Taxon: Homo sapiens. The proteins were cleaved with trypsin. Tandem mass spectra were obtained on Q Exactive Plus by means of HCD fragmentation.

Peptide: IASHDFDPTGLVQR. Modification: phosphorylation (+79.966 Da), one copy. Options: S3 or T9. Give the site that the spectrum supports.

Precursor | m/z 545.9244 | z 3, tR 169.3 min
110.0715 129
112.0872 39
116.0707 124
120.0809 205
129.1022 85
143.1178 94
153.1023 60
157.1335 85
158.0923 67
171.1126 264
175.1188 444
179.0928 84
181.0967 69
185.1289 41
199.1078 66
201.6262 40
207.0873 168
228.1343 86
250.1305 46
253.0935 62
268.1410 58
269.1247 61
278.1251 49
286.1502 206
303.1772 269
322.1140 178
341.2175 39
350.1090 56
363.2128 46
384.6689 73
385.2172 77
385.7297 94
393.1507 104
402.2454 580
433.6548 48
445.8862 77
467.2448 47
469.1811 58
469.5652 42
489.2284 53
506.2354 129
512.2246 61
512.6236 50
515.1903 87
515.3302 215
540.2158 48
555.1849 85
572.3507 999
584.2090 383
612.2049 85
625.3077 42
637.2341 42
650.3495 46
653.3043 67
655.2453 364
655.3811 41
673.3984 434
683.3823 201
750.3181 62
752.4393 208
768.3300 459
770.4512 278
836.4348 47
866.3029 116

The peptide is IAS[Phospho]HDFDPTGLVQR, with the modification on S3. Take y(6) at 673.3984, y(7) at 770.4512 and b(7) at 866.3029: this evidence fits S3 and not T9.

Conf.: 99%
Labelled peaks: 110.0715 immonium H | 112.0872 immonium R-NH3 | 120.0809 immonium F | 143.1178 int GL-CO | 157.1335 a(2) | 158.0923 y(1)-NH3 | 171.1126 int GL | 175.1188 y(1) | 181.0967 int PT-H2O | 185.1289 b(2) | 199.1078 int PT | 201.6262 y(3)++ | 228.1343 int VQ | 253.0935 int HD | 286.1502 y(2)-NH3 | 303.1772 y(2) | 341.2175 int LVQ | 384.6689 b(7)-H3PO4++ | 385.2172 y(3)-NH3 | 385.7297 y(7)++ | 402.2454 y(3) | 433.6548 b(7)++ | 506.2354 b(5)-H3PO4 | 512.2246 b(10)-H3PO4++ | 515.1903 int HDFD | 515.3302 y(4) | 572.3507 y(5) | 653.3043 b(6)-H3PO4 | 673.3984 y(6) | 752.4393 y(7)-H2O | 768.3300 b(7)-H3PO4 | 770.4512 y(7) | 866.3029 b(7)